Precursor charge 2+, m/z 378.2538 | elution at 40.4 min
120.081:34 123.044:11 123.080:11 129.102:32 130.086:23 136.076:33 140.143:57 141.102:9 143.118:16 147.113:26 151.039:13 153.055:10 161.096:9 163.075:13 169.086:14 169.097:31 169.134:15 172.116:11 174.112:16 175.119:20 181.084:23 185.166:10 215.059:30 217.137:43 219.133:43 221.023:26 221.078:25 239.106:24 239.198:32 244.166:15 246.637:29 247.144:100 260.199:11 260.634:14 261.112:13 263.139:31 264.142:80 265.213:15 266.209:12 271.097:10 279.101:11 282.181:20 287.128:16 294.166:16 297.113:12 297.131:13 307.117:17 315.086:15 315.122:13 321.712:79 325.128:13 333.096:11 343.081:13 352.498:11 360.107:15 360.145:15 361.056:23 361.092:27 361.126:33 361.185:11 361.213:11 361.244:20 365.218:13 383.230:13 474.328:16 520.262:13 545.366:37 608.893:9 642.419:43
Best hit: LPAITLK (almost certain)
PTMs: none
Chemical formula: C36H66N8O9
Mass error: -2.9 ppm
Matched intensity: 20%
Backbone bonds with an ion: 6 of 6
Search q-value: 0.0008
Source protein: Cathepsin D (CTSD, P07339)
Protein positions: 335-341
Protein's organism: Homo sapiens
Observed mass: 754.493 Da
Residues whose order the peaks leave open: none
Assignments: 321.712 y6(2+), 642.419 y6, 545.366 y5, 129.102 y1-H2O, 147.113 y1, 130.086 y1-NH3, 282.181 b3, 361.244 y3, 474.328 y4, 260.199 y2

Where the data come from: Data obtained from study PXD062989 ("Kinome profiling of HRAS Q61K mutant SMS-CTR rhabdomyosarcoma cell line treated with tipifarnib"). The biological material was derived from Homo sapiens. Digestion was done with trypsin. Recorded with HCD fragmentation (instrument: Q Exactive HF).